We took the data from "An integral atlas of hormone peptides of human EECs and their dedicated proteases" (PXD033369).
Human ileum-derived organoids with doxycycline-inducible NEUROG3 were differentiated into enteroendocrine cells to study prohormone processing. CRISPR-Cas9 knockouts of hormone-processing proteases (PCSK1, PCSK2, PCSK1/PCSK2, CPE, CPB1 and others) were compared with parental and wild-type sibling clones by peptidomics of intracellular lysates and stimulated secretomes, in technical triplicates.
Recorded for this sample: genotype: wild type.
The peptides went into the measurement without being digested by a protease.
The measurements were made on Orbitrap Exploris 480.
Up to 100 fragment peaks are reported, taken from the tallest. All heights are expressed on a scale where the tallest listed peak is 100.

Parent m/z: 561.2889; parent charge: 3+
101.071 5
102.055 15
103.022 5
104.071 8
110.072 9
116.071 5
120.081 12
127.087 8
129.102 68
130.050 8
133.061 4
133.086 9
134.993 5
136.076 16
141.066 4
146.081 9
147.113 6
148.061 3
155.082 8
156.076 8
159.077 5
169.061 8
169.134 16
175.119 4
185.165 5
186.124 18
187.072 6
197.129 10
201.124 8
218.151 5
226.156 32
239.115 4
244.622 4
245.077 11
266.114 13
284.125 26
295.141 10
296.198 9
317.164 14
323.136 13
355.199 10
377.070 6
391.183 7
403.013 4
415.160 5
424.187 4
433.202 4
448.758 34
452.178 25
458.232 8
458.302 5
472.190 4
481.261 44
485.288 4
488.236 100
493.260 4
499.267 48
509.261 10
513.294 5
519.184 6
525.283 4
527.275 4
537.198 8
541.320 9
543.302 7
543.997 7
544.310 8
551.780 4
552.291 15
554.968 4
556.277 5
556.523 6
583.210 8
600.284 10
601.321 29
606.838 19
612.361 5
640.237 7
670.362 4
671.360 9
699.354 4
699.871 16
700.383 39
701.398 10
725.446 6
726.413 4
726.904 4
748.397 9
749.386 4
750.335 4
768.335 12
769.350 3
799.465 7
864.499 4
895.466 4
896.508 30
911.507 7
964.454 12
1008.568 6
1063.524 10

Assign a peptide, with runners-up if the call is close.
  EGPGEMGKPVVIPKED - firm, 99%

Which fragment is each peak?
| m/z | ion |
|---|---|
| 391.183 | y3 |
| 488.236 | y4 |
| 244.622 | y4++ |
| 601.321 | y5 |
| 700.383 | y6 |
| 799.465 | y7 |
| 896.508 | y8 |
| 448.758 | y8++ |
| 541.320 | y10++ |
| 606.838 | y11++ |
| 671.360 | y12++ |
| 699.871 | y13++ |
| 748.397 | y14++ |
| 499.267 | y14+++ |
| 187.072 | b2 |
| 284.125 | b3 |
| 245.077 | y2-H2O |
| 169.061 | b2-H2O |
| 266.114 | b3-H2O |
| 323.136 | b4-H2O |
| 452.178 | b5-H2O |
| 640.237 | b7-H2O |
| 768.335 | b8-H2O |
| 433.202 | b9-H2O++ |
| 964.454 | b10-H2O |
| 1063.524 | b11-H2O |
| 102.055 | a1 |
| 159.077 | a2 |
| 127.087 | int GP-CO |
| 155.082 | int GP |
| 169.134 | int PV-CO |
| 186.124 | int GK |
| 197.129 | int PV |
| 226.156 | int KP |
| 296.198 | int PVV |
| 317.164 | int MGK |
| 355.199 | int PKE |
| 472.190 | int PGEMG |
| 600.284 | int PGEMGK |